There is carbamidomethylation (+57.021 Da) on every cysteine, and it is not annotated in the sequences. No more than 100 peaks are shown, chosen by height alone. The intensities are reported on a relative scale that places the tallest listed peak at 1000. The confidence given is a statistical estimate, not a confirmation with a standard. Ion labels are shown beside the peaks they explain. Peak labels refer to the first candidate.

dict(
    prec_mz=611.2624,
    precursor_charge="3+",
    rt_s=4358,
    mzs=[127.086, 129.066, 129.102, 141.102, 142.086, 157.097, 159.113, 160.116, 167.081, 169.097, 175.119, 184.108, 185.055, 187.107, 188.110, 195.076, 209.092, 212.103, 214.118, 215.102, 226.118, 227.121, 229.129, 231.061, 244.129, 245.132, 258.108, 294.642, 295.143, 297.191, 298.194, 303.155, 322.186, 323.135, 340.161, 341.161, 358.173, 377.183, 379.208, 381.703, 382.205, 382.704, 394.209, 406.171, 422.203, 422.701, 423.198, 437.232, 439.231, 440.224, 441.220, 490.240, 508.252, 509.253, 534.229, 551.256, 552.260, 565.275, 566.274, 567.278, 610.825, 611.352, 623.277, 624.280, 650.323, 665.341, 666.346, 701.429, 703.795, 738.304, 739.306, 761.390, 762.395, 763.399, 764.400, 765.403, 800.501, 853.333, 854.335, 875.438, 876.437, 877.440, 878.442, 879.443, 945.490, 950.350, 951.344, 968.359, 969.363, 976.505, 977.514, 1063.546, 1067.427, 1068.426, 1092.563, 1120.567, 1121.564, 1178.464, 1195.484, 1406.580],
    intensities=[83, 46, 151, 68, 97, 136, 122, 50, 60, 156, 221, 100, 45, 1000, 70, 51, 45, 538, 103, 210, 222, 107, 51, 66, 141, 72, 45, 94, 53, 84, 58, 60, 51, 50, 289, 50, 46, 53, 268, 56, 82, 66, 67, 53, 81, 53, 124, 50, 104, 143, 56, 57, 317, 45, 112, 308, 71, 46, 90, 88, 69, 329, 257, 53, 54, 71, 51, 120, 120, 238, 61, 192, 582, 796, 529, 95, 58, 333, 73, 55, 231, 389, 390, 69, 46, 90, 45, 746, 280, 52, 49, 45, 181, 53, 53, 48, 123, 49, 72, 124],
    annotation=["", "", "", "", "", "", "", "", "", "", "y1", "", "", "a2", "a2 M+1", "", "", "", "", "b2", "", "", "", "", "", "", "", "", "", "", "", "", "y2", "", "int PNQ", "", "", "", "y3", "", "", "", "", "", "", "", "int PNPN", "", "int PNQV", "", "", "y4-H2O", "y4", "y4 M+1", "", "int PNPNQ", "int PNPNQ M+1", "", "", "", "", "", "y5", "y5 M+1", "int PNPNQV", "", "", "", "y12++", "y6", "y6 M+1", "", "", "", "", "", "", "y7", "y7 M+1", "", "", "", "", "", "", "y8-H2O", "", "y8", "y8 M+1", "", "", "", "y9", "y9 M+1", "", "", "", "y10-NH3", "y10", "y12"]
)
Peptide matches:
- DVPNPNQVDDDDEGFR (prob. 99%)
Chemical formula: C75H110N22O32
Calculated monoisotopic mass: 1830.7656 Da
Share of listed intensity explained: 41%
Bonds covered: 12 of 15
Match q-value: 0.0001
Protein: Nuclear cap-binding protein subunit 1 (Ncbp1, Q3UYV9)
Protein's organism: Mus musculus

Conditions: This sample is of Mus musculus origin. The study asks how Anks3 mediates cilia-dependent polycystin signaling in the kidney. Anks3 was immunoprecipitated from primary kidney cell cultures of an inducible Pkd1 conditional mouse line, with (Pkd1 knockout) or without (wild type) in vitro doxycycline induction, three mice each. The Anks3 interactors and phosphorylation changes were compared by label-free proteomics. Sample details: strain: Pkd1 flox/flox; Pax8rtTA; TetOCre; material: primary kidney cell culture; extract: anti-Anks3 immunoprecipitate, 75 kDa gel band. Digestion was done with trypsin. The instrument used was Q Exactive Plus.